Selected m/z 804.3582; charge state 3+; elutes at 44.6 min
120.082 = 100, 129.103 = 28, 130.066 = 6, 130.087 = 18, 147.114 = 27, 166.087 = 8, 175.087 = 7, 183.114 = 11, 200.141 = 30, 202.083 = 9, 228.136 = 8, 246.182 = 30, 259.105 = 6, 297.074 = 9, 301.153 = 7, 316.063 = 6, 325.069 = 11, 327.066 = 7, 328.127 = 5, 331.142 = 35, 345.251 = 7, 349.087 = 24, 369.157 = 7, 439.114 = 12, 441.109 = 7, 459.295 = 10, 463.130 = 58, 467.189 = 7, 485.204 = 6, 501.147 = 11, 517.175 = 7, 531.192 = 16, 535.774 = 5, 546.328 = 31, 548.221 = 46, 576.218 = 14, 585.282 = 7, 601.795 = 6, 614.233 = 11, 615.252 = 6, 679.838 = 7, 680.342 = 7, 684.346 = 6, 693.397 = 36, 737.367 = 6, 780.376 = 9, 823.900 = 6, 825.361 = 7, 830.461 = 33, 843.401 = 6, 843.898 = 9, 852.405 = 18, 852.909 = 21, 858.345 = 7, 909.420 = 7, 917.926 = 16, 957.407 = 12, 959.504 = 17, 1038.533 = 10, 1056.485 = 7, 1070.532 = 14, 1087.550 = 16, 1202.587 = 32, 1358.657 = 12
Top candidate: [+42.0106]-FC[+57.0215]NIMGSSNGVDQEHFSNVVK (confidence 0.90)
Modifications: acetylation on the N-terminus and carbamidomethylation on C2
Chemical formula: C102H155N29O35S2
Matched intensity: 58%
Organism: Homo sapiens
Residues the ladder does not order: F1-I4, S8-N9, G10-V11
Fragment annotation:
120.082 = 100 [immonium F], 129.103 = 28 [y1-H2O], 130.066 = 6 [n/a], 130.087 = 18 [y1-NH3], 147.114 = 27 [y1], 166.087 = 8 [n/a], 175.087 = 7 [n/a], 183.114 = 11 [n/a], 200.141 = 30 [NI-CO internal], 202.083 = 9 [SN internal], 228.136 = 8 [NI internal], 246.182 = 30 [y2], 259.105 = 6 [SNG internal], 297.074 = 9 [n/a], 301.153 = 7 [SNV internal], 316.063 = 6 [n/a], 325.069 = 11 [n/a], 327.066 = 7 [n/a], 328.127 = 5 [n/a], 331.142 = 35 [n/a], 345.251 = 7 [y3], 349.087 = 24 [n/a], 369.157 = 7 [n/a], 439.114 = 12 [n/a], 441.109 = 7 [n/a], 459.295 = 10 [y4], 463.130 = 58 [n/a], 467.189 = 7 [n/a], 485.204 = 6 [n/a], 501.147 = 11 [n/a], 517.175 = 7 [n/a], 531.192 = 16 [n/a], 535.774 = 5 [y9-NH3++], 546.328 = 31 [y5], 548.221 = 46 [n/a], 576.218 = 14 [n/a], 585.282 = 7 [n/a], 601.795 = 6 [y10++], 614.233 = 11 [n/a], 615.252 = 6 [n/a], 679.838 = 7 [y12++], 680.342 = 7 [y12++ iso1], 684.346 = 6 [n/a], 693.397 = 36 [y6], 737.367 = 6 [n/a], 780.376 = 9 [y14++], 823.900 = 6 [y15++], 825.361 = 7 [n/a], 830.461 = 33 [y7], 843.401 = 6 [y16-H2O++], 843.898 = 9 [y16-NH3++], 852.405 = 18 [y16++], 852.909 = 21 [y16++ iso1], 858.345 = 7 [n/a], 909.420 = 7 [y17-NH3++], 917.926 = 16 [y17++], 957.407 = 12 [n/a], 959.504 = 17 [y8], 1038.533 = 10 [n/a], 1056.485 = 7 [n/a], 1070.532 = 14 [y9-NH3], 1087.550 = 16 [y9], 1202.587 = 32 [y10], 1358.657 = 12 [n/a]

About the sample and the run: Species sampled: Homo sapiens. The digestion used trypsin. Fragmentation = HCD.